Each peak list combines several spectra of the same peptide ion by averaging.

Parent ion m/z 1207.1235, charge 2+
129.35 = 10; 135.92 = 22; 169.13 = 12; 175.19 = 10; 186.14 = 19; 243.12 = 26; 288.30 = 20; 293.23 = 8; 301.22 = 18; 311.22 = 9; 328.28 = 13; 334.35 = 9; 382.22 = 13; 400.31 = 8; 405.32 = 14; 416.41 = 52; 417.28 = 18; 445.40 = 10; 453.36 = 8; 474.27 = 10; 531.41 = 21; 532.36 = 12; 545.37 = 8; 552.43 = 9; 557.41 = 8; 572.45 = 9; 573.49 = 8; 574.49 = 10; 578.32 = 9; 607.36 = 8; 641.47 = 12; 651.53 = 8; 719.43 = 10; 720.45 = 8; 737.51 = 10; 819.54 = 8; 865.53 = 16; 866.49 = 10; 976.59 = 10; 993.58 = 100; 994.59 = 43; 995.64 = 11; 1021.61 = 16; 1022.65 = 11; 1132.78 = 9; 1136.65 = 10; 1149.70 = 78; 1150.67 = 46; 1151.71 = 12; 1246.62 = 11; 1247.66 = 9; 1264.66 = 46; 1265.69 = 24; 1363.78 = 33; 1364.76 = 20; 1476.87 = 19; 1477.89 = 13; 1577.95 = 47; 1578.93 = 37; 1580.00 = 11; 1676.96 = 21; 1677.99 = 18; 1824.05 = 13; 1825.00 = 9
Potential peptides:
* GQGIYAFVTLVDGVPYSDDLRK | 0.99
Bond coverage: 11 of 21
Matched peaks:
129.35 = 10 [none]; 135.92 = 22 [none]; 169.13 = 12 [b2-17]; 175.19 = 10 [none]; 186.14 = 19 [b2]; 243.12 = 26 [b3]; 288.30 = 20 [none]; 293.23 = 8 [none]; 301.22 = 18 [none]; 311.22 = 9 [none]; 328.28 = 13 [a4]; 334.35 = 9 [none]; 382.22 = 13 [none]; 400.31 = 8 [none]; 405.32 = 14 [none]; 416.41 = 52 [y3]; 417.28 = 18 [y3 M+1]; 445.40 = 10 [none]; 453.36 = 8 [none]; 474.27 = 10 [none]; 531.41 = 21 [y4]; 532.36 = 12 [none]; 545.37 = 8 [none]; 552.43 = 9 [none]; 557.41 = 8 [none]; 572.45 = 9 [b6-18]; 573.49 = 8 [none]; 574.49 = 10 [none]; 578.32 = 9 [none]; 607.36 = 8 [none]; 641.47 = 12 [none]; 651.53 = 8 [none]; 719.43 = 10 [b7-18]; 720.45 = 8 [none]; 737.51 = 10 [b7]; 819.54 = 8 [b8-17]; 865.53 = 16 [none]; 866.49 = 10 [none]; 976.59 = 10 [y8-17]; 993.58 = 100 [y8]; 994.59 = 43 [y8 M+1]; 995.64 = 11 [none]; 1021.61 = 16 [none]; 1022.65 = 11 [none]; 1132.78 = 9 [none]; 1136.65 = 10 [none]; 1149.70 = 78 [y10 or b11]; 1150.67 = 46 [none]; 1151.71 = 12 [none]; 1246.62 = 11 [y11-18 or b12-18]; 1247.66 = 9 [none]; 1264.66 = 46 [y11]; 1265.69 = 24 [y11 M+1]; 1363.78 = 33 [y12]; 1364.76 = 20 [y12 M+1]; 1476.87 = 19 [y13]; 1477.89 = 13 [y13 M+1]; 1577.95 = 47 [y14]; 1578.93 = 37 [y14 M+1]; 1580.00 = 11 [none]; 1676.96 = 21 [y15]; 1677.99 = 18 [y15 M+1]; 1824.05 = 13 [y16]; 1825.00 = 9 [y16 M+1]

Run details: Sample origin: Zea mays. Fragmentation method: HCD. MS2 resolution: low (0.5 m/z tolerance).